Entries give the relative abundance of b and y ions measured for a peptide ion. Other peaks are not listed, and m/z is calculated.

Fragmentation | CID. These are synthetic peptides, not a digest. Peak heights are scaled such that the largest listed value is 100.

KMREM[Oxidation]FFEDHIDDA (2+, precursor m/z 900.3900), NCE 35
260.143=1 <b2>
320.109=1 <y3>
416.244=3 <b3>
433.193=1 <y4>
481.199=7 <y8^2>
545.286=3 <b4>
554.733=2 <y9^2>
558.254=1 <b8^2>
570.252=50 <y5>
628.250=2 <y10^2>
684.297=25 <b10^2>
685.279=15 <y6>
692.322=4 <b5>
740.839=46 <b11^2>
770.822=5 <y12^2>
798.353=100 <b12^2>
814.321=9 <y7>
836.343=23 <y13^2>
839.390=7 <b6>
855.866=97 <b13^2>

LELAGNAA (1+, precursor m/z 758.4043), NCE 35
243.134=7 <b2>
275.135=1 <y3>
332.156=3 <y4>
356.218=13 <b3>
403.194=15 <y5>
427.255=23 <b4>
484.277=7 <b5>
516.278=44 <y6>
598.320=37 <b6>
645.320=1 <y7>
669.357=100 <b7>

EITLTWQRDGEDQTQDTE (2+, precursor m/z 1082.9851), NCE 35
344.182=3 <b3>
364.135=4 <y3>
457.266=10 <b4>
492.194=15 <y4>
558.313=12 <b5>
572.293=1 <b9^2>
593.241=28 <y5>
665.325=1 <b11^2>
711.292=1 <y12^2>
721.300=17 <y6>
744.393=8 <b6>
786.868=6 <b13^2>
804.332=7 <y13^2>
836.327=34 <y7>
837.392=37 <b14^2>
854.856=19 <y14^2>
872.451=14 <b7>
901.421=36 <b15^2>
911.398=28 <y15^2>
958.935=56 <b16^2>
961.922=18 <y16^2>
965.369=7 <y8>
1009.458=100 <b17^2>
1018.464=3 <y17^2>
1022.391=25 <y9>
1028.552=61 <b8>
1137.418=27 <y10>
1143.579=40 <b9>
1200.601=15 <b10>
1293.519=70 <y11>
1329.643=78 <b11>
1421.578=35 <y12>
1444.670=40 <b12>
1572.729=59 <b13>
1607.657=35 <y13>
1673.777=29 <b14>
1708.704=24 <y14>
1801.835=9 <b15>
1821.789=2 <y15>
1916.862=2 <b16>
1922.836=1 <y16>

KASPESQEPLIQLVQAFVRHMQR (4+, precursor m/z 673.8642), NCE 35
200.139=1 <b2>
243.131=3 <y5^3>
257.137=1 <b5^2>
276.154=1 <y6^3>
286.142=1 <y4^2>
287.171=4 <b3>
303.178=1 <y2>
325.176=1 <y7^3>
348.855=1 <y8^3>
364.193=1 <y5^2>
384.224=1 <b4>
413.727=3 <y6^2>
424.565=2 <y10^3>
429.204=6 <b8^2>
434.218=2 <y3>
462.259=4 <y11^3>
477.730=11 <b9^2>
487.261=4 <y7^2>
504.945=5 <y12^3>
513.267=6 <b5>
522.780=7 <y8^2>
534.272=7 <b10^2>
542.640=20 <y13^3>
571.277=5 <y4>
580.335=4 <y14^3>
586.809=11 <y9^2>
590.814=13 <b11^2>
600.299=11 <b6>
612.686=72 <y15^3>
636.343=64 <y10^2>
655.700=36 <y16^3>
692.885=55 <y11^2>
698.386=2 <y17^3>
711.385=16 <b13^2>
727.378=3 <y5>
727.397=3 <y18^3>
728.357=9 <b7>
753.746=4 <b20^3>
756.914=100 <y12^2>
760.920=6 <b14^2>
770.411=4 <y19^3>
797.427=8 <b21^3>
802.762=13 <y20^3>
813.456=55 <y13^2>
824.949=5 <b15^2>
826.446=6 <y6>
855.452=10 <y22^3>
857.400=33 <b8>
860.467=5 <b16^2>
869.999=11 <y14^2>
918.525=68 <y15^2>
954.453=3 <b9>
973.515=1 <y7>
983.046=5 <y16^2>
983.536=8 <b18^2>
1044.552=1 <y8>
1061.586=1 <b19^2>
1067.537=15 <b10>
1090.591=2 <y18^2>
1155.113=1 <y19^2>
1172.611=1 <y9>
1180.621=4 <b11>
1195.636=1 <b21^2>
1203.639=1 <y20^2>
1247.155=1 <y21^2>
1259.665=1 <b22^2>
1271.679=1 <y10>
1282.674=1 <y22^2>
1308.679=1 <b12>
1520.832=1 <b14>

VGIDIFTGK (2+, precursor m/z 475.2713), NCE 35
147.113=2 <y1>
157.097=11 <b2>
204.134=6 <y2>
270.181=12 <b3>
283.171=1 <y5^2>
305.182=11 <y3>
385.208=28 <b4>
397.226=41 <y7^2>
425.737=2 <y8^2>
452.250=41 <y4>
498.292=10 <b5>
565.334=34 <y5>
645.361=5 <b6>
680.361=100 <y6>
746.408=3 <b7>
793.445=47 <y7>
803.430=2 <b8>
850.467=58 <y8>

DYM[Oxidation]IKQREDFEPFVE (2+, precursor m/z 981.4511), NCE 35
279.098=1 <b2>
394.197=2 <y3>
426.133=18 <b3>
476.239=1 <b7^2>
491.250=75 <y4>
539.217=5 <b4>
540.761=2 <b8^2>
584.269=1 <y9^2>
598.274=2 <b9^2>
620.293=12 <y5>
648.299=1 <y10^2>
667.312=2 <b5>
671.808=1 <b10^2>
712.346=5 <y11^2>
736.330=15 <b11^2>
767.361=9 <y6>
768.888=12 <y12^2>
784.856=10 <b12^2>
795.371=5 <b6>
842.406=7 <y13^2>
858.390=21 <b13^2>
882.388=3 <y7>
923.938=56 <y14^2>
951.472=10 <b7>
1011.431=2 <y8>
1080.514=11 <b8>
1167.532=13 <y9>
1195.541=40 <b9>
1295.590=15 <y10>
1342.610=22 <b10>
1423.685=9 <y11>
1471.652=100 <b11>
1536.769=4 <y12>
1568.705=1 <b12>
1683.805=1 <y13>
1715.773=1 <b13>
1814.842=1 <b14>

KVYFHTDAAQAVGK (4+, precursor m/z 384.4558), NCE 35
114.589=1 <b2^2>
147.113=2 <y1>
152.105=4 <y3^2>
187.624=8 <y4^2>
196.121=1 <b3^2>
204.134=20 <y2>
228.171=1 <b2>
251.653=10 <y5^2>
259.475=1 <b6^3>
287.171=1 <y6^2>
303.203=41 <y3>
321.496=1 <b8^3>
333.174=1 <y10^3>
338.184=1 <b5^2>
345.175=15 <b9^3>
374.240=100 <y4>
382.196=1 <y11^3>
387.861=6 <b10^3>
388.708=1 <b6^2>
391.234=1 <b3>
411.540=41 <b11^3>
430.727=2 <y9^2>
436.551=1 <y12^3>
444.563=10 <b12^3>
446.222=5 <b7^2>
469.574=3 <y13^3>
481.740=73 <b8^2>
499.257=1 <y10^2>
502.298=15 <y5>
538.302=1 <b4>
572.791=6 <y11^2>
573.336=5 <y6>
581.288=66 <b10^2>
616.807=38 <b11^2>
644.373=1 <y7>
654.323=1 <y12^2>
666.341=1 <b12^2>
675.361=1 <b5>
759.400=1 <y8>
776.409=1 <b6>
891.436=1 <b7>
962.473=1 <b8>
1033.510=1 <b9>

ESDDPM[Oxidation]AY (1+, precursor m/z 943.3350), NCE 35
332.109=1 <b3>
400.154=2 <y3>
447.136=1 <b4>
497.206=71 <y4>
544.189=2 <b5>
612.233=6 <y5>
691.224=13 <b6>
727.260=4 <y6>
762.261=100 <b7>
814.292=1 <y7>

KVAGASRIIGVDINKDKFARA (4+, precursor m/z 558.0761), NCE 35
159.100=1 <y3^2>
198.124=2 <y5^3>
214.137=1 <b5^2>
224.138=1 <b7^3>
228.171=19 <b2>
236.466=1 <y6^3>
246.156=4 <y2>
279.164=2 <y7^3>
296.682=14 <y5^2>
299.208=6 <b3>
299.527=6 <b9^3>
317.179=12 <y8^3>
317.193=12 <y3>
318.535=3 <b10^3>
335.703=7 <b7^2>
354.195=22 <y6^2>
356.229=9 <b4>
389.900=2 <b12^3>
392.245=8 <b8^2>
393.216=6 <y10^3>
418.243=26 <y7^2>
426.238=19 <y11^3>
427.266=5 <b5>
427.594=5 <b13^3>
445.246=8 <y12^3>
448.787=21 <b9^2>
464.262=67 <y4>
465.609=18 <b14^3>
475.264=19 <y8^2>
477.298=5 <b10^2>
508.307=8 <b15^3>
514.298=77 <b6>
520.635=10 <y14^3>
526.832=22 <b11^2>
546.649=35 <b16^3>
572.669=4 <y15^3>
584.346=85 <b12^2>
589.320=40 <y10^2>
589.348=40 <b17^3>
592.357=79 <y5>
601.679=12 <y16^3>
625.358=20 <y17^3>
638.854=77 <y11^2>
640.888=13 <b13^2>
644.366=91 <y18^3>
667.365=41 <y12^2>
670.399=29 <b7>
697.909=29 <b14^2>
707.383=100 <y6>
714.083=21 <b20^3>
723.907=16 <y13^2>
761.957=21 <b15^2>
780.449=20 <y14^2>
783.484=7 <b8>
819.470=29 <b16^2>
835.478=16 <y7>
858.499=7 <y15^2>
883.518=3 <b17^2>
896.568=5 <b9>
937.534=2 <y17^2>
949.521=11 <y8>
953.589=1 <b10>
966.045=9 <y18^2>
992.571=1 <b19^2>
1001.563=3 <y19^2>
1052.657=2 <b11>
1062.605=1 <y9>
1070.621=1 <b20^2>
1167.684=6 <b12>
1177.632=1 <y10>
1276.701=1 <y11>
1280.769=1 <b13>
1333.722=1 <y12>
1394.811=1 <b14>

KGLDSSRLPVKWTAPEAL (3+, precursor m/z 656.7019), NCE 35
186.124=1 <b2>
203.139=3 <y2>
251.137=1 <b5^2>
299.208=3 <b3>
332.182=1 <y3>
372.704=4 <b7^2>
414.235=8 <b4>
429.234=30 <y4>
429.246=30 <b8^2>
458.250=1 <y8^2>
477.772=1 <b9^2>
500.271=3 <y5>
501.267=2 <b5>
527.306=7 <b10^2>
556.311=4 <y10^2>
588.299=3 <b6>
591.354=8 <b11^2>
601.319=13 <y6>
684.393=6 <b12^2>
690.904=1 <y12^2>
734.420=8 <y13^2>
734.917=8 <b13^2>
744.400=2 <b7>
770.436=100 <b14^2>
777.936=18 <y14^2>
787.398=2 <y7>
818.962=5 <b15^2>
835.449=7 <y15^2>
857.484=4 <b8>
883.483=56 <b16^2>
891.991=8 <y16^2>
915.493=2 <y8>
919.002=32 <b17^2>
920.502=100 <y17^2>
954.537=1 <b9>
1014.562=1 <y9>
1053.605=3 <b10>
1111.615=2 <y10>
1181.700=1 <b11>
1224.699=1 <y11>
1367.779=1 <b12>
1380.800=1 <y12>
1467.832=1 <y13>